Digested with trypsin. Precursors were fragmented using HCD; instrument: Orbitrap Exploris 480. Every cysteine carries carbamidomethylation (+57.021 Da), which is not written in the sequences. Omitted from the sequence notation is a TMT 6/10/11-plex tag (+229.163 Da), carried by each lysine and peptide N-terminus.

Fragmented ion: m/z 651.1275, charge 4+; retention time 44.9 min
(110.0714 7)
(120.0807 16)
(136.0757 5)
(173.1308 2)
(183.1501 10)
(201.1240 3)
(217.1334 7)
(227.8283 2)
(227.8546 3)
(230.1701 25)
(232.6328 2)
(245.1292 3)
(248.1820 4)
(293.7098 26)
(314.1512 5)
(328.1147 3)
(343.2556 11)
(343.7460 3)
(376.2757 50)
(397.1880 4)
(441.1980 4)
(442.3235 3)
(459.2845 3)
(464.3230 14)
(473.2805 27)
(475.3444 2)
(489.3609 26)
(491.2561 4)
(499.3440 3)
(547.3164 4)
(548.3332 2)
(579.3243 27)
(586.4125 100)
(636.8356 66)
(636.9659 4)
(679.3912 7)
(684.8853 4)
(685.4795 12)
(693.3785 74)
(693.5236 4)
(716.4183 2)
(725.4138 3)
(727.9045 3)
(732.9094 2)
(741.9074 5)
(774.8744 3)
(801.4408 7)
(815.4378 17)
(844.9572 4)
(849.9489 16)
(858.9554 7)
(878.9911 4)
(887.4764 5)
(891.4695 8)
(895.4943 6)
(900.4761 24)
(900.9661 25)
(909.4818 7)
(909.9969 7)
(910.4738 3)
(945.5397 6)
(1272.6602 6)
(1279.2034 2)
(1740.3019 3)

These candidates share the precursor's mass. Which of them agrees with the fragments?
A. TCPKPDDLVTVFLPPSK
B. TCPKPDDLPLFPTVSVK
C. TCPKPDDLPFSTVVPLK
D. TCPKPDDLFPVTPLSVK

C. The b and y ions that match come to 8 for A, 9 for B, 15 for C and 9 for D.

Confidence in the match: confident, 99%
Matched peaks: y1 = 376.2757, y2 = 489.3609, y3 = 586.4125, y3^2 = 293.7098, y4 = 685.4795, b2 = 491.2561, b4^2 = 473.2805, b6^2 = 579.3243, b7 = 1272.6602, b7^2 = 636.8356, b8^2 = 693.3785, b9^2 = 741.9074, b10^2 = 815.4378, b11^2 = 858.9554, b12^2 = 909.4818, b9-18^2 = 732.9094, b11-18^2 = 849.9489, b12-18^2 = 900.4761, b12-17^2 = 900.9661, int TV = 201.1240, int PF-28 = 217.1334, int PF = 245.1292, int PDD = 328.1147, int PDDL = 441.1980, imm. F = 120.0807, tag ion = 230.1701